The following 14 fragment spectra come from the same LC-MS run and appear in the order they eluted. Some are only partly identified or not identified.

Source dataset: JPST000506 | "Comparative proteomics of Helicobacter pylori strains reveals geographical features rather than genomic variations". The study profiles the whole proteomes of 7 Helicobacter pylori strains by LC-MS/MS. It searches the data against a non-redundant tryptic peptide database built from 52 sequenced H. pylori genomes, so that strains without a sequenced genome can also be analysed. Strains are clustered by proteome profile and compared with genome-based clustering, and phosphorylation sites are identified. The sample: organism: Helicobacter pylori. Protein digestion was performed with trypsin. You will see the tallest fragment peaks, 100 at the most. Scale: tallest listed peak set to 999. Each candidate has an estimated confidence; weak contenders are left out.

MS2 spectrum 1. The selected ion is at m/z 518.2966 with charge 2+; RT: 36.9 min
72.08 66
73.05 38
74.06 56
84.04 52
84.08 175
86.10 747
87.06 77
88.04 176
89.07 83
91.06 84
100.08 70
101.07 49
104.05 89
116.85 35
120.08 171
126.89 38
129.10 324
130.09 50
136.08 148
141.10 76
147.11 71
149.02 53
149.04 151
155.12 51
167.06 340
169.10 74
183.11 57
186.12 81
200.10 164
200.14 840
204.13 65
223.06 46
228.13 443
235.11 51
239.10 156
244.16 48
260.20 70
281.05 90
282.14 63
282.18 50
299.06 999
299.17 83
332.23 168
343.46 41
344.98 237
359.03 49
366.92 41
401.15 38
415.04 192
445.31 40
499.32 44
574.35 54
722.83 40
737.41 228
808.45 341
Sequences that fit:
1) NLAYEIK(+57.02)K, medium
Assigned peaks: 147.11 y1, 332.23 y2, 445.31 y3, 574.35 y4, 737.41 y5, 808.45 y6, 228.13 b2, 299.17 b3, 129.10 y1-H2O, 130.09 y1-NH3, 282.14 b3-NH3, 87.06 a1, 200.14 a2, 235.11 int. AY, 84.04 immonium E-H2O, 84.08 immonium K-NH3, 86.10 immonium L/I, 136.08 immonium Y

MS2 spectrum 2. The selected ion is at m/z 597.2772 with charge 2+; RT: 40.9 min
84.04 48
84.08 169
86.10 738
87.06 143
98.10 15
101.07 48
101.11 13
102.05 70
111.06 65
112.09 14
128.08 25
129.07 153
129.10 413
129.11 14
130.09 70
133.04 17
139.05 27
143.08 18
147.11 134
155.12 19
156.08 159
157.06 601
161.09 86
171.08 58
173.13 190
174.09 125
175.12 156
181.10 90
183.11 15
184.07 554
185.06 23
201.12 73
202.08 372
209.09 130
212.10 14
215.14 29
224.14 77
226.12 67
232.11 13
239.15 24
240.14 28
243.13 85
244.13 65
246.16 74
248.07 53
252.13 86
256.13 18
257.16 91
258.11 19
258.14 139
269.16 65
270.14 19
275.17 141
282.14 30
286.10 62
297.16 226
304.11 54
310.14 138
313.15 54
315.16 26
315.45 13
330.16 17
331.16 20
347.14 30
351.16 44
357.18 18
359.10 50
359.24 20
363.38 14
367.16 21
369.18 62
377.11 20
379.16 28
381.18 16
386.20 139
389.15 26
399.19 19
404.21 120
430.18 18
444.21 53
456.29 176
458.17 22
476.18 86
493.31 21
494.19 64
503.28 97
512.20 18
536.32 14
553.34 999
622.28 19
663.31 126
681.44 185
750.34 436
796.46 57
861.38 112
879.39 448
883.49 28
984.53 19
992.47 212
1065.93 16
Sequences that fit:
1) (+57.02)-GSLESC(+57.02)VEQK, medium
Assigned peaks: 147.11 y1, 275.17 y2, 404.21 y3, 503.28 y4, 663.31 y5, 750.34 y6, 879.39 y7, 992.47 y8, 202.08 b2, 315.16 b3, 444.21 b4, 129.10 y1-H2O, 130.09 y1-NH3, 257.16 y2-H2O, 258.14 y2-NH3, 386.20 y3-H2O, 367.16 y6-NH3++, 861.38 y7-H2O, 184.07 b2-H2O, 297.16 b3-H2O, 87.06 a1, 174.09 a2, 173.13 int. SL-CO, 183.11 int. SL-H2O, 201.12 int. SL, 215.14 int. LE-CO, 243.13 int. LE, 248.07 int. SC(+57.02), 258.11 int. EQ, 330.16 int. SLE, 347.14 int. SC(+57.02)V, 357.18 int. VEQ, 359.10 int. ESC(+57.02)-H2O, 377.11 int. ESC(+57.02), 389.15 int. C(+57.02)VE, 476.18 int. ESC(+57.02)V, 84.04 immonium E-H2O, 84.08 immonium K-NH3, 86.10 immonium L/I, 101.07 immonium Q, 101.11 immonium K, 102.05 immonium E, 133.04 immonium C(cam)

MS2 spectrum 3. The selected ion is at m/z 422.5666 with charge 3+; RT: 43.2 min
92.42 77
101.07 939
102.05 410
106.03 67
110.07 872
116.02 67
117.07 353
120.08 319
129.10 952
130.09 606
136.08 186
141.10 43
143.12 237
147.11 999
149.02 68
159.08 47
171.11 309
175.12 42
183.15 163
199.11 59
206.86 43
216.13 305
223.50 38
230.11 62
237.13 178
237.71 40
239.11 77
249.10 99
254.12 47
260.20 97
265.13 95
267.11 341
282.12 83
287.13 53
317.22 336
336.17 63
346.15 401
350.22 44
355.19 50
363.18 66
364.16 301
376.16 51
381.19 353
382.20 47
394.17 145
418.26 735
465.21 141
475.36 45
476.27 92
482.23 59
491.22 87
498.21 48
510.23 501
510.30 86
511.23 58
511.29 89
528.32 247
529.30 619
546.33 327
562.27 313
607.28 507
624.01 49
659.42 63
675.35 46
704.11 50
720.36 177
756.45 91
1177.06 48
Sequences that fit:
1) (+57.02)-SVHEPLQTGIK, low
2) SVH(+57.02)EPLQTGIK, very low
Assigned peaks, assuming the first: 147.11 y1, 260.20 y2, 317.22 y3, 418.26 y4, 546.33 y5, 659.42 y6, 756.45 y7, 381.19 b3, 510.23 b4, 607.28 b5, 720.36 b6, 129.10 y1-H2O, 130.09 y1-NH3, 528.32 y5-H2O, 529.30 y5-NH3, 363.18 b3-H2O, 117.07 a1, 216.13 a2, 143.12 int. GI-CO, 159.08 int. TG, 171.11 int. GI, 230.11 int. QT, 237.13 int. VH, 239.11 int. HE-CO, 249.10 int. HE-H2O, 267.11 int. HE, 287.13 int. QTG, 346.15 int. HEP-H2O, 364.16 int. HEP, 101.07 immonium Q, 102.05 immonium E, 110.07 immonium H

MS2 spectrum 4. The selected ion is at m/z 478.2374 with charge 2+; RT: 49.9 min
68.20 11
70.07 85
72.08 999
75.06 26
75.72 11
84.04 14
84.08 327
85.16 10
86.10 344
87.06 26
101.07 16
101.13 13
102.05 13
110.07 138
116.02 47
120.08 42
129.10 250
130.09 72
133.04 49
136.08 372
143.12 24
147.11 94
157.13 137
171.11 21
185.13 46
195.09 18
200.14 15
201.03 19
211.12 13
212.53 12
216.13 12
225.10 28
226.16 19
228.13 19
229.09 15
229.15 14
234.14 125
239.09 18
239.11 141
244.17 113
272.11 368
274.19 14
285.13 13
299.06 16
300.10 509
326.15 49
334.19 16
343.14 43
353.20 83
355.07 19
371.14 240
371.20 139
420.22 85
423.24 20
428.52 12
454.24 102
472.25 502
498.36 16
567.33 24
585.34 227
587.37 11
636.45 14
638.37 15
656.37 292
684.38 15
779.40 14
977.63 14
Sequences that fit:
1) C(+39.99)GVAITHSK, medium
Assigned peaks: 147.11 y1, 234.14 y2, 371.20 y3, 472.25 y4, 585.34 y5, 656.37 y6, 201.03 b2, 300.10 b3, 371.14 b4, 129.10 y1-H2O, 130.09 y1-NH3, 216.13 y2-H2O, 353.20 y3-H2O, 454.24 y4-H2O, 567.33 y5-H2O, 638.37 y6-H2O, 116.02 a1, 272.11 a3, 343.14 a4, 143.12 int. VA-CO, 157.13 int. AI-CO, 171.11 int. VA, 185.13 int. AI, 211.12 int. TH-CO, 225.10 int. HS, 228.13 int. GVA, 239.11 int. TH, 326.15 int. THS, 423.24 int. AITH, 72.08 immonium V, 84.08 immonium K-NH3, 86.10 immonium L/I, 110.07 immonium H

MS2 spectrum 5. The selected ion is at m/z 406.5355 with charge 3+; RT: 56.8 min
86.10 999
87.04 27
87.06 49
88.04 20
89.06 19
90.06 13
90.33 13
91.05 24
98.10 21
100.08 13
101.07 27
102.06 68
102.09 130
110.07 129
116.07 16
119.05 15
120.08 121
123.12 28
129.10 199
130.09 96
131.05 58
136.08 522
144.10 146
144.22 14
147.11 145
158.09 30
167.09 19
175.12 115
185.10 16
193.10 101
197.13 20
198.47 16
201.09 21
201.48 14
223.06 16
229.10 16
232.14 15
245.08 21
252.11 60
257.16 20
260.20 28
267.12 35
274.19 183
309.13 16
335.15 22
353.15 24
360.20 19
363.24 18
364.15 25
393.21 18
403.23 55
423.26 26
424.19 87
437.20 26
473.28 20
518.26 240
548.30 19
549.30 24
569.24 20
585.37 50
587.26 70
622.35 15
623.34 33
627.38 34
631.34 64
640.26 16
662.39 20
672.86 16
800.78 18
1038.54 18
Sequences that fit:
1) (+57.02)-GHTAYLDEVR, low
2) GH(+57.02)TAYLDEVR, very low
Assigned peaks, assuming the first: 175.12 y1, 274.19 y2, 403.23 y3, 518.26 y4, 631.34 y5, 252.11 b2, 353.15 b3, 424.19 b4, 587.26 b5, 158.09 y1-NH3, 257.16 y2-NH3, 335.15 b3-H2O, 569.24 b5-H2O, 87.06 a1, 245.08 int. DE, 86.10 immonium L/I, 88.04 immonium D, 102.06 immonium E, 110.07 immonium H, 136.08 immonium Y

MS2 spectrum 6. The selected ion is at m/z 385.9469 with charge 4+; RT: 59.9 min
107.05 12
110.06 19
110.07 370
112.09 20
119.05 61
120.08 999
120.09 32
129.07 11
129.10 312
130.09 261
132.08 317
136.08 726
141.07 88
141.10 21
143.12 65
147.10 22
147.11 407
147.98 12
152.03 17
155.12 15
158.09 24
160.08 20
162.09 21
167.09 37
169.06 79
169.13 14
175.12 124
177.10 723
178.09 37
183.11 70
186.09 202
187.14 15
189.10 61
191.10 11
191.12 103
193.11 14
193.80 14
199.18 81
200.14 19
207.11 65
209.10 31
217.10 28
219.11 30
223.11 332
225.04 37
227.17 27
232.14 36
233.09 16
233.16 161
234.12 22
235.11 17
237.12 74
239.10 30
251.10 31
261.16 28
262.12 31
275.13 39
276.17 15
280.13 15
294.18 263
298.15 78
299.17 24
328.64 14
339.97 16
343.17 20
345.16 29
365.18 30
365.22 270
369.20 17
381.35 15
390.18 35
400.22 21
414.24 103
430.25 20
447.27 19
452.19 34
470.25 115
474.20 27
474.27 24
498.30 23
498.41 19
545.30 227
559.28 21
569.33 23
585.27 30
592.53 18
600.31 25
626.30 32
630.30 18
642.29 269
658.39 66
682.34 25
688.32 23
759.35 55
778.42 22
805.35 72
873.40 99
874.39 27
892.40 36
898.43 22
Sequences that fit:
1) (+57.02)-FGQVHHAENVAFK, medium
Assigned peaks: 147.11 y1, 294.18 y2, 365.22 y3, 183.11 y3++, 778.42 y7, 262.12 b2, 390.18 b3, 626.30 b5, 129.10 y1-H2O, 130.09 y1-NH3, 276.17 y2-H2O, 447.27 y4-NH3, 898.43 y8-NH3, 177.10 a1, 234.12 a2, 158.09 int. GQ-CO, 186.09 int. GQ, 191.12 int. AF-CO, 209.10 int. HA, 219.11 int. AF, 275.13 int. HH, 452.19 int. HAEN, 110.07 immonium H, 120.08 immonium F

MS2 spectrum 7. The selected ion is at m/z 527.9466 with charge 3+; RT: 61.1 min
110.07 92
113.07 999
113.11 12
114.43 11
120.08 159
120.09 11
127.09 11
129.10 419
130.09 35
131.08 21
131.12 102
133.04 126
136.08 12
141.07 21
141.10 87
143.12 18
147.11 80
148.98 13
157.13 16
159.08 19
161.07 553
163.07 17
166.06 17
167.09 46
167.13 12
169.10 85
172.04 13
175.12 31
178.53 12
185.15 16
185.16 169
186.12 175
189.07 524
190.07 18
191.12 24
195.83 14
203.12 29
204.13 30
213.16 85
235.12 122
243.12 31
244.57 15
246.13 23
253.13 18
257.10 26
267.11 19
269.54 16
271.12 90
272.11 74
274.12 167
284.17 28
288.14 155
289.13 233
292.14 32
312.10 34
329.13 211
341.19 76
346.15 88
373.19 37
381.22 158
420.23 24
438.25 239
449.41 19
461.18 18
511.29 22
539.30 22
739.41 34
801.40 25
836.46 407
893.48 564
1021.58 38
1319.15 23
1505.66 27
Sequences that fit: unassigned

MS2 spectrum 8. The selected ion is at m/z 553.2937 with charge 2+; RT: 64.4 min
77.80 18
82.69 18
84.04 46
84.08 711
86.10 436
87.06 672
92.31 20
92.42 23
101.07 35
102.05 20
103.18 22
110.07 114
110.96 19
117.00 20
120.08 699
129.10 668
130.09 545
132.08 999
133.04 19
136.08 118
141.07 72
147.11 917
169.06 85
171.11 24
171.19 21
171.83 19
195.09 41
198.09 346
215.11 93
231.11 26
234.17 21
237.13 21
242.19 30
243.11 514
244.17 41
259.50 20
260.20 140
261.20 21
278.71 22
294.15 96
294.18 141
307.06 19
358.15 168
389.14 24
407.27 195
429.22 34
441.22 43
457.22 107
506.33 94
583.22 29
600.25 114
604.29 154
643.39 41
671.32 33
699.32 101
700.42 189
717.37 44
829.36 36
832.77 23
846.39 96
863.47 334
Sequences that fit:
1) (+57.02)-GQYGHVFIK, medium
Assigned peaks: 147.11 y1, 260.20 y2, 407.27 y3, 506.33 y4, 643.39 y5, 700.42 y6, 863.47 y7, 243.11 b2, 600.25 b5, 699.32 b6, 846.39 b7, 129.10 y1-H2O, 130.09 y1-NH3, 242.19 y2-H2O, 389.14 b3-NH3, 583.22 b5-NH3, 829.36 b7-NH3, 87.06 a1, 215.11 a2, 671.32 a6, 195.09 int. GH, 237.13 int. HV, 294.15 int. GHV, 358.15 int. YGH, 441.22 int. GHVF, 457.22 int. YGHV, 84.04 immonium Q-NH3, 84.08 immonium K-NH3, 86.10 immonium L/I, 101.07 immonium Q, 110.07 immonium H, 120.08 immonium F, 136.08 immonium Y

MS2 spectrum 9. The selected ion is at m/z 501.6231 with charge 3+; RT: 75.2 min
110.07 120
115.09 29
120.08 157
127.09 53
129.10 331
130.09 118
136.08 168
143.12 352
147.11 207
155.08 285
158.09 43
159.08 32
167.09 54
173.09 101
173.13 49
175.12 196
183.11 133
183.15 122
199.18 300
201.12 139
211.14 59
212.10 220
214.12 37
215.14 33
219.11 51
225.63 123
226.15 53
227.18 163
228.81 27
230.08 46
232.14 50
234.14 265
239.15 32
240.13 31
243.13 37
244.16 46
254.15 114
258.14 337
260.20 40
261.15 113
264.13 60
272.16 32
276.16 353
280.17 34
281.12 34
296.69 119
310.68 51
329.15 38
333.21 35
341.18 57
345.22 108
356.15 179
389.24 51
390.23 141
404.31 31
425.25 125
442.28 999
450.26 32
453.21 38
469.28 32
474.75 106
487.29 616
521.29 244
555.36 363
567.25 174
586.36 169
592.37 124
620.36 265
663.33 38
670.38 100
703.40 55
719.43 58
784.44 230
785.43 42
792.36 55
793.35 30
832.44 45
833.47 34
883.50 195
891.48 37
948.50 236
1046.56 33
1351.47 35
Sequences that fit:
1) VRH(+57.02)AVVNDLPLGR, medium
2) (+57.02)-VRHAVVNDLPLGR, very low
Assigned peaks, assuming the first: 175.12 y1, 232.14 y2, 345.22 y3, 442.28 y4, 555.36 y5, 670.38 y6, 784.44 y7, 883.50 y8, 225.63 b3++, 521.29 b4, 261.15 b4++, 620.36 b5, 310.68 b5++, 719.43 b6, 833.47 b7, 948.50 b8, 474.75 b8++, 158.09 y1-NH3, 425.25 y4-NH3, 239.15 b2-NH3, 120.08 b2-NH3++, 592.37 a5, 329.15 int. VND, 110.07 immonium H

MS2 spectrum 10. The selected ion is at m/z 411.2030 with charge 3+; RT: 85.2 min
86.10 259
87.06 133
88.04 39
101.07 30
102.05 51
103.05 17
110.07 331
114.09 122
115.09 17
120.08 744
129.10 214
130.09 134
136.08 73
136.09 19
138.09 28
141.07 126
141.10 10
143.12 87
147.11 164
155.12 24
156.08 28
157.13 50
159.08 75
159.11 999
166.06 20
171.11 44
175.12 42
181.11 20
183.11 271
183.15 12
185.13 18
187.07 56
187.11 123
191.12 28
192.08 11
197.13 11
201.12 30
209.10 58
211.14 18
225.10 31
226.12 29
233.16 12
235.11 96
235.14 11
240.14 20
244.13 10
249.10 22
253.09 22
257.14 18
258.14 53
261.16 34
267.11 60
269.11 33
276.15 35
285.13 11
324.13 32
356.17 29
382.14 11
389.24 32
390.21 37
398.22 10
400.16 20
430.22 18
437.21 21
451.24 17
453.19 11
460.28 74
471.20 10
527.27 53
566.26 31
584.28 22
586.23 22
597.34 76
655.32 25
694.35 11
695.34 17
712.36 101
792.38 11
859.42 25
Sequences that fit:
1) SVADFN(+0.98)HALEK, high
Molecular formula: C54H82N14O19
Theoretical neutral mass: 1230.5881 Da
Assigned peaks: 147.11 y1, 276.15 y2, 389.24 y3, 460.28 y4, 597.34 y5, 712.36 y6, 859.42 y7, 430.22 y7++, 187.11 b2, 258.14 b3, 129.10 y1-H2O, 130.09 y1-NH3, 694.35 y6-H2O, 695.34 y6-NH3, 240.14 b3-H2O, 159.11 a2, 143.12 int. VA-CO, 157.13 int. AL-CO, 159.08 int. AD-CO, 171.11 int. VA, 181.11 int. HA-CO, 185.13 int. AL, 187.07 int. AD, 209.10 int. HA, 225.10 int. N(+0.98)H-CO, 253.09 int. N(+0.98)H, 324.13 int. N(+0.98)HA, 400.16 int. FN(+0.98)H, 437.21 int. N(+0.98)HAL, 471.20 int. FN(+0.98)HA, 86.10 immonium L/I, 88.04 immonium D, 102.05 immonium E, 110.07 immonium H, 120.08 immonium F

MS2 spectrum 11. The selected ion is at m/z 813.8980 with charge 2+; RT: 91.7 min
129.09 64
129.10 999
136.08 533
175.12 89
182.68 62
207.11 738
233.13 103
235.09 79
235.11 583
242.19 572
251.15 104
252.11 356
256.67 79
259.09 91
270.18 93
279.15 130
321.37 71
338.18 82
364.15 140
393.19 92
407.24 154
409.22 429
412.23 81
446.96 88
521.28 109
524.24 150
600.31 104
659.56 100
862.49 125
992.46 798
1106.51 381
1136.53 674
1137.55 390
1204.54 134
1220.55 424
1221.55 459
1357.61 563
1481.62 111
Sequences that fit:
1) (+57.02)-VLHNNPELEDAYR, low
2) VLH(+57.02)NNPELEDAYR, very low
Assigned peaks, assuming the first: 175.12 y1, 338.18 y2, 409.22 y3, 524.24 y4, 992.46 y8, 1106.51 y9, 1220.55 y10, 1357.61 y11, 270.18 b2, 407.24 b3, 521.28 b4, 129.10 a1, 242.19 a2, 207.11 int. AY-CO, 235.11 int. AY, 251.15 int. LH, 252.11 int. HN, 136.08 immonium Y, 1221.55 y10 isotope

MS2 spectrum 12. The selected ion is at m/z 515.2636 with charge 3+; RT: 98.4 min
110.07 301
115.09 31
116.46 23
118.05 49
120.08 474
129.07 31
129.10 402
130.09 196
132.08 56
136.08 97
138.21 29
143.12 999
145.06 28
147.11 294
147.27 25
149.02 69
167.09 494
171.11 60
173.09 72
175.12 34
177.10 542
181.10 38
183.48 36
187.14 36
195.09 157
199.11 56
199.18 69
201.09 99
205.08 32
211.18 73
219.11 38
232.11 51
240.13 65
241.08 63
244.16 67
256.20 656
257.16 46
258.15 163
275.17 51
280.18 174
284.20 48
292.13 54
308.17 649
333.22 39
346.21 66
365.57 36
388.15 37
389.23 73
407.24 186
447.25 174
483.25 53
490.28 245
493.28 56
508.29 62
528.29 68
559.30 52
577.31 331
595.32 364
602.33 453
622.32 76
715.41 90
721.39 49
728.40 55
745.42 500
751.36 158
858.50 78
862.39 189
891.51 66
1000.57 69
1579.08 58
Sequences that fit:
1) (+57.02)-HLVTSPTEEFAQK, medium
2) H(+57.02)LVTSPTEEFAQK, very low
Assigned peaks, assuming the first: 147.11 y1, 275.17 y2, 346.21 y3, 493.28 y4, 622.32 y5, 751.36 y6, 195.09 b1, 308.17 b2, 407.24 b3, 508.29 b4, 595.32 b5, 129.10 y1-H2O, 130.09 y1-NH3, 257.16 y2-H2O, 258.15 y2-NH3, 389.23 b3-H2O, 490.28 b4-H2O, 577.31 b5-H2O, 167.09 a1, 280.18 a2, 171.11 int. PT-CO, 181.10 int. PT-H2O, 199.11 int. PT, 219.11 int. FA, 110.07 immonium H, 120.08 immonium F

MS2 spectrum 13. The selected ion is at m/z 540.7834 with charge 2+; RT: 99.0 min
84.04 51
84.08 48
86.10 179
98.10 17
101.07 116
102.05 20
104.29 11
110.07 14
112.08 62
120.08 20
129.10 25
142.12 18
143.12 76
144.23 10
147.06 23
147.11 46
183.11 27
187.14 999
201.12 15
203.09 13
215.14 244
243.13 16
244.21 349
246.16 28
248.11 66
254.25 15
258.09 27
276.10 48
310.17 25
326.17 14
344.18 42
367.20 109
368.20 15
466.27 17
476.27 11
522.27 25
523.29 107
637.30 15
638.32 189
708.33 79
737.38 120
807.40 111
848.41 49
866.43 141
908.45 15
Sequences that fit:
1) TLEVN(+0.98)GVGYK, high
Molecular formula: C48H77N11O17
Theoretical neutral mass: 1079.5499 Da
Assigned peaks: 147.11 y1, 310.17 y2, 367.20 y3, 466.27 y4, 523.29 y5, 638.32 y6, 737.38 y7, 866.43 y8, 215.14 b2, 344.18 b3, 129.10 y1-H2O, 848.41 y8-H2O, 326.17 b3-H2O, 187.14 a2, 243.13 int. LE, 84.04 immonium E-H2O, 84.08 immonium K-NH3, 86.10 immonium L/I, 102.05 immonium E

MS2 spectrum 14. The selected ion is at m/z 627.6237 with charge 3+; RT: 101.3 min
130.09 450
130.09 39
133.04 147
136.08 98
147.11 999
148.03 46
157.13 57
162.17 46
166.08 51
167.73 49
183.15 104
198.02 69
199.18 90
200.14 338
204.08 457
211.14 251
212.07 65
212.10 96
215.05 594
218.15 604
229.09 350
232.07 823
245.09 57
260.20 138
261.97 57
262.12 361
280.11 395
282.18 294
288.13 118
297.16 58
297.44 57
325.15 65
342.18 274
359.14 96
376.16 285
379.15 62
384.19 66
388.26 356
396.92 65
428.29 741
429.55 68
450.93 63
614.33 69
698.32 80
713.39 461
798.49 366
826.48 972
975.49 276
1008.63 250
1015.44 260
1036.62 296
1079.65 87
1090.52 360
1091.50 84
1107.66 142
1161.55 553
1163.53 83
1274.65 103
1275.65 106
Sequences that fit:
1) AC(+57.02)FNNLADSNDRS(+27.99)GALK, low
2) AC(+57.02)FNNLADS(+27.99)NDRSGALK, low
Assigned peaks, assuming the first: 147.11 y1, 260.20 y2, 388.26 y4, 975.49 y9, 1090.52 y10, 1161.55 y11, 1274.65 y12, 232.07 b2, 379.15 b3, 130.09 y1-NH3, 204.08 a2, 342.18 int. NNL, 376.16 int. FNN, 133.04 immonium C(cam), 1275.65 y12 isotope